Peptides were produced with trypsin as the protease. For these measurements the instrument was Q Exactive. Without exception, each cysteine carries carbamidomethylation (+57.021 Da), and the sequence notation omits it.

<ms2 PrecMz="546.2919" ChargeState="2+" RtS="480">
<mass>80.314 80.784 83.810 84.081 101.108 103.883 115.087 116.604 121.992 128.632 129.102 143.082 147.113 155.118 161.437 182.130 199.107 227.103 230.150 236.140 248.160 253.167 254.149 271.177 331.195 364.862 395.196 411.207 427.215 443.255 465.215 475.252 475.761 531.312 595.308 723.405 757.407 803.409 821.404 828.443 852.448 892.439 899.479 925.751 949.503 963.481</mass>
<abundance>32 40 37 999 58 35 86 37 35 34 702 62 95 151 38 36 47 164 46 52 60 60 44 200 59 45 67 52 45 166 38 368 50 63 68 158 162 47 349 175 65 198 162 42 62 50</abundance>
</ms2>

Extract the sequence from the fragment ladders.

The precursor ion at m/z 546.2919 carries charge 2+, so its neutral mass is 1090.569 Da.

y series, C-terminal residue first, counted from water plus a proton (19.018):
y1 147.113: +128.095 = K
y2 248.160: +101.047 = T
y3 395.196: +147.036 = M(+15.99)
y5 595.308: +200.112 = a gap consistent with L/I + S, or T + V
y7 821.404: +226.096 = a gap consistent with E + P
y8 892.439: +71.035 = A
y9 963.481: +71.042 = A
Going from the last y ion to the whole peptide (MH+): 128.10 = K

Together the steps give KAA{226.096}{200.112}M[+15.9949]TK, with each open stretch written as its mass.

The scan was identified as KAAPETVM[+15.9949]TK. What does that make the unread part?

226.096: PE, 226.095 by calculation
200.112: TV, 200.116 by calculation
Its calculated mass is 1090.569 Da, and the precursor gives 1090.569.

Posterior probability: 99%
Assignments: 84.081 = immonium K-17; 101.108 = a1; 129.102 = y1-18; 147.113 = y1; 182.130 = b2-18; 230.150 = y2-18; 248.160 = y2; 253.167 = b3-18; 254.149 = b3-17; 271.177 = b3; 331.195 = y3-64; 395.196 = y3; 411.207 = y7(2+); 531.312 = y5-64; 595.308 = y5; 757.407 = y7-64; 803.409 = y7-18; 821.404 = y7; 828.443 = y8-64; 892.439 = y8; 899.479 = y9-64; 963.481 = y9